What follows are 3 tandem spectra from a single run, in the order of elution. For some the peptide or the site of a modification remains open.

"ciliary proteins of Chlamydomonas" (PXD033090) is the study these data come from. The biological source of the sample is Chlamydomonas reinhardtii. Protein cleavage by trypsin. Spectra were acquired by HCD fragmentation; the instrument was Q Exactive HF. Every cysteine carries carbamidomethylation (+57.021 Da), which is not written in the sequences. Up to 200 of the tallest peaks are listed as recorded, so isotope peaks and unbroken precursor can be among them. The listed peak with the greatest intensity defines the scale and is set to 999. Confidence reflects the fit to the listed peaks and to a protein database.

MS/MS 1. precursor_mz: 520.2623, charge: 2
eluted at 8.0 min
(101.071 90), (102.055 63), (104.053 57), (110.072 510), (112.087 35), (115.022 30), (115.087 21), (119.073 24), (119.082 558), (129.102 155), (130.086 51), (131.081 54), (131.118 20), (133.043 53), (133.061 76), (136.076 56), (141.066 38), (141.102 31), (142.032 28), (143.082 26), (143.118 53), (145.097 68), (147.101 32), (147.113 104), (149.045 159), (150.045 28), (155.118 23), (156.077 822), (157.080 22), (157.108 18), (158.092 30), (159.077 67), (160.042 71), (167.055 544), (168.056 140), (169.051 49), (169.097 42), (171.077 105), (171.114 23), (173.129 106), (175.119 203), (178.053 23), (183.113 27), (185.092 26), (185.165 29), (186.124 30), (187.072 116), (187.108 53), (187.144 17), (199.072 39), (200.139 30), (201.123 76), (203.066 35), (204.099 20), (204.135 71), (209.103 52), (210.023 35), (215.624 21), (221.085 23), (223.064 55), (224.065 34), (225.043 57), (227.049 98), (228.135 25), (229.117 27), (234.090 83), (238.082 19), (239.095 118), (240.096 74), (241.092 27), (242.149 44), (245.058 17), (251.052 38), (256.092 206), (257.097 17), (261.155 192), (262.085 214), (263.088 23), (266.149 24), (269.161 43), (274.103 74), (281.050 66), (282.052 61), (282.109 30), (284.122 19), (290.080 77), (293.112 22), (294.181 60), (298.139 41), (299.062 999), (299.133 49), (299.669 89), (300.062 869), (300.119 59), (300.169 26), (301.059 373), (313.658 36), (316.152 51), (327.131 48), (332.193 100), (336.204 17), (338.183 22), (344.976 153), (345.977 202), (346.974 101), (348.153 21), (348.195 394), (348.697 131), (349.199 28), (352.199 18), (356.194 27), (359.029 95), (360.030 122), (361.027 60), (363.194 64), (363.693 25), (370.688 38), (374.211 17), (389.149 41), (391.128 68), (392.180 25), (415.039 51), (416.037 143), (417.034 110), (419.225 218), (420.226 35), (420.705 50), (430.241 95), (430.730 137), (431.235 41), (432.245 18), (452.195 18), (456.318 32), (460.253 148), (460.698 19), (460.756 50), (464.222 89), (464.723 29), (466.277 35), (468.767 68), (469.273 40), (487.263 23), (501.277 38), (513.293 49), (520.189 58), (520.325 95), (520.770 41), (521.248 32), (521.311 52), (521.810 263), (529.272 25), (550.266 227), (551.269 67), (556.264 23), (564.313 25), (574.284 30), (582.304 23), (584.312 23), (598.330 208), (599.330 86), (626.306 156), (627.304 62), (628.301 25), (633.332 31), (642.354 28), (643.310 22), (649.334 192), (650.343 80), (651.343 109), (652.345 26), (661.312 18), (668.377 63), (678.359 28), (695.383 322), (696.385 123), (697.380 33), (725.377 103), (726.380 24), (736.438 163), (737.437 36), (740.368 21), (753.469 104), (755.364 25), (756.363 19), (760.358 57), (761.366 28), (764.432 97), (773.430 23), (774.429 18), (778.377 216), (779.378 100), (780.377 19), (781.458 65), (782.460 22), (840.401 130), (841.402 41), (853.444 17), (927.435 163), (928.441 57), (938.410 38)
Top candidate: ADSAPPAPTGR
Assignment confidence: high
Lower-ranked matches: -
Marked peaks: 348.195 y7²⁺, 695.383 y7, 598.330 y6, 256.092 b3-H2O, 175.119 y1, 348.697 y7²⁺ iso1, 696.385 y7 iso1, 187.072 b2, 430.241 y4, 299.669 y6²⁺, 599.330 y6 iso1, 274.103 b3, 159.077 a2, 327.131 b4-H2O, 501.277 y5, 112.087 Imm-R-NH3, 158.092 y1-NH3, 678.359 y7-NH3, 349.199 y7²⁺ iso2, 300.169 y6²⁺ iso1, 157.108 y1-H2O, 257.097 b3-H2O iso1
Another precursor seems to contribute: TCEVMSAGGK (2+, m/z 520.23): 147.113 y1, 204.135 y2, 261.155 y3, 262.085 b2, 332.193 y4, 391.128 b3, 419.225 y5, 550.266 y6, 649.334 y7, 778.377 y8, 938.410 y9

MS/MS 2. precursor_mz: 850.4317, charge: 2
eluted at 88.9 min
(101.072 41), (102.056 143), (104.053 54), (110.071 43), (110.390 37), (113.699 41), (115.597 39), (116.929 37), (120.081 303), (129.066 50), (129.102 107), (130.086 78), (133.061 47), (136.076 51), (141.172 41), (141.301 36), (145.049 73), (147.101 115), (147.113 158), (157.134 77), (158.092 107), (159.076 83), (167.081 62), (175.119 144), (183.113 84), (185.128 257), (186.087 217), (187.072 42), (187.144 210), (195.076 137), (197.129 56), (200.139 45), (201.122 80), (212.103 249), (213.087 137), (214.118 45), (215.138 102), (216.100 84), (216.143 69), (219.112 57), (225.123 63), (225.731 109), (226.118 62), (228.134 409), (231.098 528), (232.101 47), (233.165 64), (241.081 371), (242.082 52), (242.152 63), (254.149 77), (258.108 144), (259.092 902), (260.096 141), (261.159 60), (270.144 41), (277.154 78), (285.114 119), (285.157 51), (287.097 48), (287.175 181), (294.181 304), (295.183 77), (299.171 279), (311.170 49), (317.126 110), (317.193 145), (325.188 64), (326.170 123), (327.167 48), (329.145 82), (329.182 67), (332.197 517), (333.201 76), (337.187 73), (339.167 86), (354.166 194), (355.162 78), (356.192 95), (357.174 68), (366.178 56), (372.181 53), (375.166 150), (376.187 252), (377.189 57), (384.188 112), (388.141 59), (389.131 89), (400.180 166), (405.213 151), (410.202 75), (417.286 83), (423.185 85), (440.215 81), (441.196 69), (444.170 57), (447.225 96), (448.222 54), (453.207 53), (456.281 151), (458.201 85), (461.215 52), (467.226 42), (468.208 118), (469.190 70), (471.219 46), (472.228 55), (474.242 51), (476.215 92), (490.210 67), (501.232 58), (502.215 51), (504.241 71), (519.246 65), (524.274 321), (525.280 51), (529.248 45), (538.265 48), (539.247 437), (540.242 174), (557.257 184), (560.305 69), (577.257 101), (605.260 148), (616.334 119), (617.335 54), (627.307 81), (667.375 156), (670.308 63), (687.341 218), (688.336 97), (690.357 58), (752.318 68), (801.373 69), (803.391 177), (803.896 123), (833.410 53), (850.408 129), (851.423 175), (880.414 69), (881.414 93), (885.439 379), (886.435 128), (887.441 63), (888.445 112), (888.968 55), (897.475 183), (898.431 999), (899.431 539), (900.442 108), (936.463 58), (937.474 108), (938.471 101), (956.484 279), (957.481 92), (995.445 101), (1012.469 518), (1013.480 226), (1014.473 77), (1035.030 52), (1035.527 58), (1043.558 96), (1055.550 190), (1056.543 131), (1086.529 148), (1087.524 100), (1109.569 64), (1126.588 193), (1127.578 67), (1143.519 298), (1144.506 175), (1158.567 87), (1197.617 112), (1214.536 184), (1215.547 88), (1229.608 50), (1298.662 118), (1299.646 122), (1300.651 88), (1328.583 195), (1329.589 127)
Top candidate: SAGSVTAAVAPGDLADAAR
Assignment confidence: high
Lower-ranked matches: -
Marked peaks: 885.439 y9, 956.484 y10, 1126.588 y12, 1055.550 y11, 317.193 y3, 175.119 y1, 886.435 y9 iso1, 285.114 b4-H2O, 616.334 y6, 1298.662 y14, 384.188 b5-H2O, 1197.617 b14, 158.092 y1-NH3, 957.481 y10 iso1, 216.100 b3, 159.076 b2, 627.307 b8-H2O, 1109.569 y12-NH3, 887.441 y9 iso2, 690.357 y15-H2O²⁺, 617.335 y6 iso1
Another precursor seems to contribute: EEINAMNPNYTEFK (2+, m/z 850.39): 147.113 y1, 259.092 b2, 294.181 y2, 524.274 y4, 557.257 b5, 801.373 y6, 898.431 y7, 1012.469 y8, 1143.519 y9

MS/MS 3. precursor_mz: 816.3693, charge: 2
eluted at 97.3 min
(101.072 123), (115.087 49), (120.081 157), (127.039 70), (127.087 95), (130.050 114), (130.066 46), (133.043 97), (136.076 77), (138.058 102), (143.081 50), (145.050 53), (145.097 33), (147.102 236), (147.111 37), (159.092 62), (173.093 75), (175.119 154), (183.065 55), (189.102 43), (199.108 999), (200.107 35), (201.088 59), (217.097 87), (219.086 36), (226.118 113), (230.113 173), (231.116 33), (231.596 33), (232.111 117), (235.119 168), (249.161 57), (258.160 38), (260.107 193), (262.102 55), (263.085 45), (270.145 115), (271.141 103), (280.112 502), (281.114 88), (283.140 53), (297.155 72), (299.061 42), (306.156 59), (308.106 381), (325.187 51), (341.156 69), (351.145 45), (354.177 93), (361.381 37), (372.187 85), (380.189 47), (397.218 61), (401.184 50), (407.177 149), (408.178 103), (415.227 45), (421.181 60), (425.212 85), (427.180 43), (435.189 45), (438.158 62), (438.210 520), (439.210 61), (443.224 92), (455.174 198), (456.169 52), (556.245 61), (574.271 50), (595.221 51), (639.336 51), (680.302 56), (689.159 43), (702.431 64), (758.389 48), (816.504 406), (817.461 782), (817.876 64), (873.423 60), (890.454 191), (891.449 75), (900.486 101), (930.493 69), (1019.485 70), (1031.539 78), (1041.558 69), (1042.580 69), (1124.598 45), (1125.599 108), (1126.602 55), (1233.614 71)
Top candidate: not identified